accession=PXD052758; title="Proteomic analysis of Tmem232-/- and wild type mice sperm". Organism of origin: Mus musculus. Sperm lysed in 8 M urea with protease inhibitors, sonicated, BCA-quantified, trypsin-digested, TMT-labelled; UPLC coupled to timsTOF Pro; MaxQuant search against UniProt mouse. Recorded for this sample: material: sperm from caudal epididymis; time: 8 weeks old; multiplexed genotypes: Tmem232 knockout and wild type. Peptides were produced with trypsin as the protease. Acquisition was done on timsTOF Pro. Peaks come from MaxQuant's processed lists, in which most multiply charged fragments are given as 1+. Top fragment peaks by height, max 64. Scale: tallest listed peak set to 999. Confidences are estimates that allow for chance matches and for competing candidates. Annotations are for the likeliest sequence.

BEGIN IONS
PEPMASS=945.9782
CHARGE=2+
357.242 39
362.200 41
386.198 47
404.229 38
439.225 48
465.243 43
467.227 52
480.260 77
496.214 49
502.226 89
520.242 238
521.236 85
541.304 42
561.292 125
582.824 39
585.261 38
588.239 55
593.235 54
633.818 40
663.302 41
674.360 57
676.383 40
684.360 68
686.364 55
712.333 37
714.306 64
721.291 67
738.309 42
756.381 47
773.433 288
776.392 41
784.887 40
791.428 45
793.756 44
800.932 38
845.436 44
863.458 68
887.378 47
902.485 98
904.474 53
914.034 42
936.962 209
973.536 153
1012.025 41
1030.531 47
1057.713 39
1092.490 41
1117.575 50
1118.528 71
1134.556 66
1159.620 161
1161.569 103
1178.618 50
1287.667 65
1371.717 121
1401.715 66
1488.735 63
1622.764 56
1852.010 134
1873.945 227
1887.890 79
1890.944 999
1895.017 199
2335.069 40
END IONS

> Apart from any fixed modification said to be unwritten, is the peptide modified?
No, nothing to report.

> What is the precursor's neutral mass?
Computed: 1889.942 Da. Method: (m/z − 1.00728) × 2.

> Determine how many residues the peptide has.
The peptide is 15 residues long.

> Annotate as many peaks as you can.
mz,ion
480.260,y3+
676.383,y5+
773.433,y6+
902.485,y7+
1030.531,y8+
1161.569,y9+
1371.717,y11+
686.364,y11++
520.242,b4+
1118.528,b9+
502.226,b4-H2O+
936.962,parent-H2O++
1890.944,parent+

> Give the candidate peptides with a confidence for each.
EFKDPLMQEPPVWFK (prob. 0.99)

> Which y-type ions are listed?
y3, y5, y6, y7, y8, y9 and y11.

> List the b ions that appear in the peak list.
b4 and b9.

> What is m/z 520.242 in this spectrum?
The ion at m/z 520.242 is b4+, corresponding to the first 4 residues (EFKD), charge 1+.

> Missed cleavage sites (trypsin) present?
Total missed: 1 (after K3).